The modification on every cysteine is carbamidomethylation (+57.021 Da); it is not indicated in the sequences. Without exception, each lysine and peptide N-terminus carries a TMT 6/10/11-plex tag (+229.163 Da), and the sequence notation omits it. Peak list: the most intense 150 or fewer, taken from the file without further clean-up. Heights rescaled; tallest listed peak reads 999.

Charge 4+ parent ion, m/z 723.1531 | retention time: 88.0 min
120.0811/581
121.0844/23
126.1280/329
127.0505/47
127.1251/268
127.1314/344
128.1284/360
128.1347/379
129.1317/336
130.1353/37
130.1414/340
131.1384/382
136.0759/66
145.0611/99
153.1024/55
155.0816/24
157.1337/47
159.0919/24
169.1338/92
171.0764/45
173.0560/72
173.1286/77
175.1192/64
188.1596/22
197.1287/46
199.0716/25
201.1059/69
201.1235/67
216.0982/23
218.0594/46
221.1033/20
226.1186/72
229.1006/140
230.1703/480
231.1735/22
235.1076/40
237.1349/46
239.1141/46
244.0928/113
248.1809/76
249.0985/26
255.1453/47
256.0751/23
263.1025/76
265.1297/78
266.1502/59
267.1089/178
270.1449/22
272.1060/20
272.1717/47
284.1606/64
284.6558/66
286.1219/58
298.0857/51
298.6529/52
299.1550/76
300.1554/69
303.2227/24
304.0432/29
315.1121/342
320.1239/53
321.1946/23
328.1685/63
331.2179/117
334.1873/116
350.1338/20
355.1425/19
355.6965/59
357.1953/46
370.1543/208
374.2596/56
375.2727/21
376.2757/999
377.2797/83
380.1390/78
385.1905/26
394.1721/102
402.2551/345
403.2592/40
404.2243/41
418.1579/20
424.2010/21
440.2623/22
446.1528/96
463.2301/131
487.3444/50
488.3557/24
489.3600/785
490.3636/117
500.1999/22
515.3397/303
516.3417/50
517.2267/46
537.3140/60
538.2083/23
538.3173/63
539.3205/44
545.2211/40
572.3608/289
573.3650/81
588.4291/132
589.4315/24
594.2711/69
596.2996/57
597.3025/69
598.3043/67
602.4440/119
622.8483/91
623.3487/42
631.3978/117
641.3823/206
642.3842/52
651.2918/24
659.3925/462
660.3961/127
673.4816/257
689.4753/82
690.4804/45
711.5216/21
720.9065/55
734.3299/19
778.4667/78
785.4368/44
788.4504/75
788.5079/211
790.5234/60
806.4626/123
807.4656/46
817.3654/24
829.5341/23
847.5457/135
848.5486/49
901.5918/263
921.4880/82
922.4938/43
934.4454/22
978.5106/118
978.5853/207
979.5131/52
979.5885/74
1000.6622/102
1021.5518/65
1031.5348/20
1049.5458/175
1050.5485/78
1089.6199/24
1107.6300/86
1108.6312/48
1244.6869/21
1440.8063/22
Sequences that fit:
* TAIGSFN(deam)GALSTVPVHEMGTTVIK 99%
Modifications: deamidation on N7 | Theoretical neutral mass: 2888.5723 Da | Precursor error: +3.8 ppm | Explained intensity: 73% | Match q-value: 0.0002 | Observed mass: 2888.583 Da | Order taken from the database: L10-V13, P14-V15
Annotation: 376.2757 -> y1 +K; 489.3600 -> y2 +I; 588.4291 -> y3 +V; 689.4753 -> y4 +T; 790.5234 -> y5 +T; 847.5457 -> y6 +G; 978.5853 -> y7 +M; 1107.6300 -> y8 +E; 1244.6869 -> y9 +H; 622.8483 -> y9^2; 1440.8063 -> y11 +PV; 720.9065 -> y11^2; 331.2179 -> b1 +T; 402.2551 -> b2 +A; 515.3397 -> b3 +I; 572.3608 -> b4 +G; 659.3925 -> b5 +S; 806.4626 -> b6 +F; 921.4880 -> b7 +N(deam); 978.5106 -> b8 +G; 1049.5458 -> b9 +A; 829.5341 -> y6-18; 1089.6199 -> y8-18; 641.3823 -> b5-18; 788.4504 -> b6-18; 1031.5348 -> b9-18; 303.2227 -> a1; 374.2596 -> a2; 487.3444 -> a3; 631.3978 -> a5; 778.4667 -> a6; 1021.5518 -> a9; 127.0505 -> internal GS-18; 145.0611 -> internal GS; 169.1338 -> internal VP-28; 173.0560 -> internal N(deam)G; 173.1286 -> internal LS-28; 197.1287 -> internal VP; 201.1235 -> internal LS; 235.1076 -> internal SF; 237.1349 -> internal VH; 239.1141 -> internal HE-28; 244.0928 -> internal N(deam)GA; 249.0985 -> internal HE-18; 263.1025 -> internal FN(deam); 267.1089 -> internal HE; 320.1239 -> internal FN(deam)G; 334.1873 -> internal PVH; 350.1338 -> internal SFN(deam); 463.2301 -> internal PVHE; 594.2711 -> internal PVHEM; 651.2918 -> internal PVHEMG; 120.0811 -> imm. F; 230.1703 -> intact tag; 126.1280 -> tag reporter; 127.1251 -> tag reporter; 127.1314 -> tag reporter; 128.1284 -> tag reporter; 128.1347 -> tag reporter; 129.1317 -> tag reporter; 130.1353 -> tag reporter; 130.1414 -> tag reporter; 131.1384 -> tag reporter; 121.0844 -> imm. F M+1; 231.1735 -> intact tag M+1; 377.2797 -> y1 M+1; 403.2592 -> b2 M+1; 490.3636 -> y2 M+1; 516.3417 -> b3 M+1; 573.3650 -> b4 M+1; 589.4315 -> y3 M+1; 623.3487 -> y9^2 M+1; 642.3842 -> b5-18 M+1; 660.3961 -> b5 M+1; 690.4804 -> y4 M+1; 807.4656 -> b6 M+1; 848.5486 -> y6 M+1; 922.4938 -> b7 M+1; 979.5131 -> b8 M+1; 979.5885 -> y7 M+1; 1050.5485 -> b9 M+1; 1108.6312 -> y8 M+1

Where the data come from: Origin (species): Mus musculus. Conditions of this sample: material: liver. The peptides come from proteins digested with trypsin. The mass spectrometer was Q Exactive HF.